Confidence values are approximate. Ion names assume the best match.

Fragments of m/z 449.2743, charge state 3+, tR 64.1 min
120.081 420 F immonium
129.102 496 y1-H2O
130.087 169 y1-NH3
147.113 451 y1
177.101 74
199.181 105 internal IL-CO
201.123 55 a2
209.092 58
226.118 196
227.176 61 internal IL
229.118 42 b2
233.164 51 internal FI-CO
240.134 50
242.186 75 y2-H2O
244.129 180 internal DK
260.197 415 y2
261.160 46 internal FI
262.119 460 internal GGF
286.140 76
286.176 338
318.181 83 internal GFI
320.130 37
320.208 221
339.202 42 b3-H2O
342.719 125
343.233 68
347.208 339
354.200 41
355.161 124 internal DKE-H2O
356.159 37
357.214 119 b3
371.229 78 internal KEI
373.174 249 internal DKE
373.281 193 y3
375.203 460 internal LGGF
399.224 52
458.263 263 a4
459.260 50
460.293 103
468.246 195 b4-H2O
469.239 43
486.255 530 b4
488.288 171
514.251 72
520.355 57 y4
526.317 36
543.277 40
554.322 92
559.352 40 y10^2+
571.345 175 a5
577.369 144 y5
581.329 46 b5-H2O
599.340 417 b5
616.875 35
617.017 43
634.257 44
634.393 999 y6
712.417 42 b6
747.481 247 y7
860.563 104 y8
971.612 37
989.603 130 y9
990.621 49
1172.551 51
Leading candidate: IDKEILGGFIIK
Estimated confidence: 0.99
Other possibilities: none close
Modifications: none; Calculated monoisotopic mass: 1344.8017 Da; Precursor mass error: -0.5 ppm; Cleavages seen: 10 of 11; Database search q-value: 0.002; Order not shown by the fragments: I1-D2

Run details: Sample details: organism: Undaria pinnatifida; medium: Provasoli enriched seawater; extract: acid-extracted histones, in-gel trypsin digest; method: Orbitrap Astral, data-dependent acquisition. Enzyme: trypsin. Acquired with HCD fragmentation.